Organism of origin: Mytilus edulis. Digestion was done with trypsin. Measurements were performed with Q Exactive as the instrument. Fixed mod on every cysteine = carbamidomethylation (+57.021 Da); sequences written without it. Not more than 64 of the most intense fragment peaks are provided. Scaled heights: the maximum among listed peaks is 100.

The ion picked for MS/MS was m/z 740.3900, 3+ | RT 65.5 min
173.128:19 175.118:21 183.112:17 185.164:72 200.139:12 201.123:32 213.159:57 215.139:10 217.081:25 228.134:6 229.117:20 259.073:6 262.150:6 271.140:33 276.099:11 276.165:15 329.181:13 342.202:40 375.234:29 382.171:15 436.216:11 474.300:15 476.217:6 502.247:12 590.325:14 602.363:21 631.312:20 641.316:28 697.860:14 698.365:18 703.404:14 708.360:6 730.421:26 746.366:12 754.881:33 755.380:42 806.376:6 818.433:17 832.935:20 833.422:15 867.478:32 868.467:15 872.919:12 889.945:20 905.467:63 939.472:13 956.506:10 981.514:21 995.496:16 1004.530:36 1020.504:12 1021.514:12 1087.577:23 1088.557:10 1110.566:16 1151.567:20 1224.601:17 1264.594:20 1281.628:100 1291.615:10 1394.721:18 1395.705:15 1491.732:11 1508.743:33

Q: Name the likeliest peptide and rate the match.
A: IVEVNGVNIGNENHQQVVTR
How sure: near certain, 99%

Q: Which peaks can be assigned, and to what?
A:
* 1281.628 = y(11)
* 185.164 = a(2)
* 213.159 = b(2)
* 755.380 = y(13)++ 13C
* 342.202 = b(3)
* 754.881 = y(13)++
* 271.140 = int(VNG)
* 1508.743 = y(13)
* 867.478 = y(7)
* 375.234 = y(3)
* 641.316 = y(11)++
* 730.421 = y(6)
* 981.514 = y(8)
* 175.118 = y(1)
* 602.363 = y(5)
* 889.945 = y(16)++
* 1264.594 = y(11)-NH3
* 832.935 = y(15)++
* 229.117 = int(VE)
* 698.365 = y(12)++ 13C
* 1394.721 = y(12)
* 1224.601 = y(10)
* 1110.566 = y(9)
* 995.496 = y(18)-NH3++
* 474.300 = y(4)
* 276.165 = y(2)
* 697.860 = y(12)++
* 939.472 = y(17)++
* 200.139 = int(NI-CO)
* 746.366 = y(13)-NH3++
* 1491.732 = y(13)-NH3
* 228.134 = int(NI)
Another precursor seems to contribute: TVQM(+15.99)VSDLTQVSR/2 at m/z 740.37, with b(2) 201.123, y(2) 262.150, b(3) 329.181, b(4) 476.217, y(5) 590.325, y(6) 703.404, y(7) 818.433, y(8) 905.467, y(9) 1004.530, y(10) 1151.567